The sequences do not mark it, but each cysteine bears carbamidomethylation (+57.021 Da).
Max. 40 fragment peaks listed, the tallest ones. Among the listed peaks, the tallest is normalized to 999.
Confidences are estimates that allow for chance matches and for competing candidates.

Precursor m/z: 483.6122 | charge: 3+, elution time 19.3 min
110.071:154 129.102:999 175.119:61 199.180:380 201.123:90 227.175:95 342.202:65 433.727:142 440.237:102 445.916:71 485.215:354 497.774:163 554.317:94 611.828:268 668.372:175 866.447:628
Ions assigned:
m/z 866.45: y7
m/z 199.18: a2
m/z 611.83: y10++
m/z 668.37: y11++
m/z 497.77: y8++
m/z 110.07: Imm-H
m/z 433.73: y7++
m/z 440.24: y3
m/z 227.18: b2
m/z 554.32: y9++
m/z 201.12: internal-SL
m/z 445.92: y11+++
m/z 342.20: b3
m/z 175.12: y1
Sequence: ILDIKPESLHQR, probability 0.99
Elemental formula: C64H109N19O19; Calculated monoisotopic mass: 1447.8147 Da; Bond coverage: 7 of 11; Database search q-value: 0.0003; Observed mass: 1447.815 Da

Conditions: Metaproteomic analysis of biological traces recovered from historical garments to identify proteins from humans, microbes and other organisms. Thirteen textile samples were analysed. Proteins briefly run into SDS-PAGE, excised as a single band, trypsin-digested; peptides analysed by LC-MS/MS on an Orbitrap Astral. Sample details: material: biological traces on historical clothing; extract: SDS-PAGE single band, trypsin digest. The sample was digested using trypsin. What were the spectra measured on? Orbitrap Astral.